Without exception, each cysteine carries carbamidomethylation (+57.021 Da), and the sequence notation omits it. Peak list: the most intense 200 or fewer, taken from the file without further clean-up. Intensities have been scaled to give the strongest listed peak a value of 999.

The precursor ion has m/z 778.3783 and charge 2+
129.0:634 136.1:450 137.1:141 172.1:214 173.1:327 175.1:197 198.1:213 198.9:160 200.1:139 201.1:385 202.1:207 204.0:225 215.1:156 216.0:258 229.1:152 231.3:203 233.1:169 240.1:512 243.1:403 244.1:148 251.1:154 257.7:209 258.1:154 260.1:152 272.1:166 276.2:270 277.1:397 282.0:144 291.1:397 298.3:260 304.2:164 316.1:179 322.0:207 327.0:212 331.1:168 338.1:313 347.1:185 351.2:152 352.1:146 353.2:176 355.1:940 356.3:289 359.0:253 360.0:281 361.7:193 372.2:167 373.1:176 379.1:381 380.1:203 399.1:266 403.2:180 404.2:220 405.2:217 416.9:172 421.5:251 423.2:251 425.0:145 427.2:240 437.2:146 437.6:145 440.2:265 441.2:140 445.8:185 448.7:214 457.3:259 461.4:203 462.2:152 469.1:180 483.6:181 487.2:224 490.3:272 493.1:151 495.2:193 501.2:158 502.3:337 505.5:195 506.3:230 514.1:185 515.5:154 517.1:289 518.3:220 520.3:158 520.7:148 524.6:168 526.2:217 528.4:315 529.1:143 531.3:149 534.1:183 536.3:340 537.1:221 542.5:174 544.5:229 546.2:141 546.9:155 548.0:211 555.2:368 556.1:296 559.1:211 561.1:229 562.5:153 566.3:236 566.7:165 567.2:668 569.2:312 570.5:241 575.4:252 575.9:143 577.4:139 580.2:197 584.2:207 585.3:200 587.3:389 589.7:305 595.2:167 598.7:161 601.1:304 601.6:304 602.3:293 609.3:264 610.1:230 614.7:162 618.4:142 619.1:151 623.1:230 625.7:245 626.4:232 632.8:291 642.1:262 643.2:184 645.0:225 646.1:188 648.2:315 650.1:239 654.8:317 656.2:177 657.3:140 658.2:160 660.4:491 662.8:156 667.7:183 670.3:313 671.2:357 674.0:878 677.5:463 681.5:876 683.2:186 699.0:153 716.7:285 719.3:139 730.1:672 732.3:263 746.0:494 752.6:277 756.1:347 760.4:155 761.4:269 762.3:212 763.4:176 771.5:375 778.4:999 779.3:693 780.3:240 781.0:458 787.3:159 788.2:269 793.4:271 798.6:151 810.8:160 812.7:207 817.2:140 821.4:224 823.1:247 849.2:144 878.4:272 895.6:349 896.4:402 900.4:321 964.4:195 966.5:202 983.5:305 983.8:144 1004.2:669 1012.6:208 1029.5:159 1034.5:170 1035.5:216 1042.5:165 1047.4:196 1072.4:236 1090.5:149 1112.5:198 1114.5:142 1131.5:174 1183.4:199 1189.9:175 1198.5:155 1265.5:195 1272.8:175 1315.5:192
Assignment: EQDLSSTDIYLSGK
Confidence in the match: 0.99
Modifications: none
Molecular formula: C66H106N16O27
Calculated monoisotopic mass: 1554.7413 Da
Protein: Uncharacterized protein (Tery_4245, Q10WX9)
Location: 307-320
Order taken from the database: E1-Q2, L4-S5, T7-I9, G13-K14
Identified fragments: 355.1 b3-H2O | 567.2 y5 | 129.0 y1-H2O | 240.1 b2-H2O | 660.4 b6 | 136.1 imm. Y | 896.4 y8 | 291.1 y3 | 555.2 b5-H2O | 983.5 y9 | 356.3 b3-H2O isotope | 642.1 b6-H2O | 204.0 y2 | 404.2 y4 | 1183.4 y11 | 1265.5 b11 | 469.1 b4-NH3 | 373.1 b3 | 258.1 b2

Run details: The material is from Trichodesmium erythraeum IMS101. Sample conditions: strain: IMS101. Protease used: trypsin. Analysis was carried out on Orbitrap Fusion. Fragment tolerance: 0.5 m/z.